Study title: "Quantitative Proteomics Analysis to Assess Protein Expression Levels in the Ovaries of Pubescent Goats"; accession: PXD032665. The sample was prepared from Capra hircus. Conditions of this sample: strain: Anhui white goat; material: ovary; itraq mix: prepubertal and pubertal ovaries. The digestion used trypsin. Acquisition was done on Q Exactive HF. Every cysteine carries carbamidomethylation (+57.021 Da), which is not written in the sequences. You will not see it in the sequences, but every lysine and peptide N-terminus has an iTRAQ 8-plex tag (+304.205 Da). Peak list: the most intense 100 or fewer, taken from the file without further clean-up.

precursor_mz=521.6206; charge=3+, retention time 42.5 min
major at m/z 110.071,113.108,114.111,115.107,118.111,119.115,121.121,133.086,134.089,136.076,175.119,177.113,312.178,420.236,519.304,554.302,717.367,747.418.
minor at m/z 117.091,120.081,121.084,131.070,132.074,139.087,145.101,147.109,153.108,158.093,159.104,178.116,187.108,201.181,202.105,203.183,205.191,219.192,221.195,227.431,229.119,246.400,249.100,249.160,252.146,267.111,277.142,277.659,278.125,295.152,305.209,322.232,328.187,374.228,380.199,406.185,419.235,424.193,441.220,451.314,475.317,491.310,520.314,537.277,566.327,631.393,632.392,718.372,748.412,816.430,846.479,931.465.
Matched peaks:
175.119  y1
312.178  y2
441.220  y3
554.302  y4
277.659  y4++
717.367  y5
816.430  y6
931.465  y7
420.236  b1
519.304  b2
632.392  b3
747.418  b4
846.479  b5
158.093  y1-NH3
295.152  y2-NH3
424.193  y3-NH3
537.277  y4-NH3
491.310  a2
229.119  int. LD
249.100  int. EH-H2O
267.111  int. EH
328.187  int. VLD
110.071  Imm-H
136.076  Imm-Y
113.108  reporter
114.111  reporter
115.107  reporter
118.111  reporter
119.115  reporter
121.121  reporter
718.372  y5 iso1
Suggested sequence: DVLDVYIEHR, probability 99%
Monoisotopic mass: 1561.8407 Da | Error: -0.5 ppm | Explained intensity: 56% | Cleavages seen: 9 of 9 | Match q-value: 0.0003 | Protein match: DNA replication licensing factor MCM7 (MCM7, A0A452GBA8) | Position in protein: 97-106 | Order taken from the database: none